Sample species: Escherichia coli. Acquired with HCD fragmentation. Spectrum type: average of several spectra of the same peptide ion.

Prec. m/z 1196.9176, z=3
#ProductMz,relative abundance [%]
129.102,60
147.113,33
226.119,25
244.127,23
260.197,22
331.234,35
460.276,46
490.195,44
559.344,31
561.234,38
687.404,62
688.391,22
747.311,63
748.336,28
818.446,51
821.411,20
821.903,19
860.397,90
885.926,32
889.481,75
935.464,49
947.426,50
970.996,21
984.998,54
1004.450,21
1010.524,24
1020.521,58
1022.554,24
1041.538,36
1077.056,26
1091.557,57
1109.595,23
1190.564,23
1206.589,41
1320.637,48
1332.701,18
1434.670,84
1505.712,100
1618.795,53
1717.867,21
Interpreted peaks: 129.102 -> y1-18, 147.113 -> y1, 226.119 -> b2-18, 244.127 -> b2, 260.197 -> y2, 331.234 -> y3, 460.276 -> y4, 490.195 -> b4, 559.344 -> y5, 561.234 -> b5, 687.404 -> y7, 747.311 -> b6, 818.446 -> y8, 821.411 -> b15(2+), 821.903 -> b15(2+) 13C, 860.397 -> b7, 885.926 -> b16(2+), 889.481 -> y9, 935.464 -> b17(2+), 947.426 -> b8, 984.998 -> b18(2+), 1004.450 -> b9, 1020.521 -> y10, 1041.538 -> b19(2+), 1077.056 -> b20(2+), 1091.557 -> y11, 1206.589 -> y12
Putative peptide: DKMDAWLSGPNANKIEVVIAN[Deamidated]N[Deamidated]DAMAMGAVEALK
Probability correct: 99%
Modified residues: deamidation on N21 and deamidation on N22 | From protein: D-galactose/methyl-galactoside binding periplasmic protein MglB (mglB, P0AEE5) | Position in protein: 213-246 | Organism: Escherichia coli